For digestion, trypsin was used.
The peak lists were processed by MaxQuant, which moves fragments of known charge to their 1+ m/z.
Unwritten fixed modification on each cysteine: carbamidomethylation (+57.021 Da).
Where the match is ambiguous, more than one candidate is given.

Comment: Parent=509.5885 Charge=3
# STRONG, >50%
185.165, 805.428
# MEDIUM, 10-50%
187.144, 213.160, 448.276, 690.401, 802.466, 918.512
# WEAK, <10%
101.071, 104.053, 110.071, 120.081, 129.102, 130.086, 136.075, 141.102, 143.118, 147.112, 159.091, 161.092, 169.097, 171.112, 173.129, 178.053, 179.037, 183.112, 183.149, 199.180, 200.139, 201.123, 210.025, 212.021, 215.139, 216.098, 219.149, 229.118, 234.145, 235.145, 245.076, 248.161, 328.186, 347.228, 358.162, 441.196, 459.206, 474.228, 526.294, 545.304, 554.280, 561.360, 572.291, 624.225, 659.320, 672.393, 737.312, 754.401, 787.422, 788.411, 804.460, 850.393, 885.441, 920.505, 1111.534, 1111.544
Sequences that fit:
1) TSQVPEMVEELHK | 80%
Annotated peaks:
- 129.102: y1-H2O
- 147.112: y1
- 130.086: y1-NH3
- 101.071: immonium Q
- 1111.544: y9
- 110.071: immonium H
- 161.092: a2
- 104.053: immonium M
- 526.294: y4
- 885.441: y7
- 754.401: y6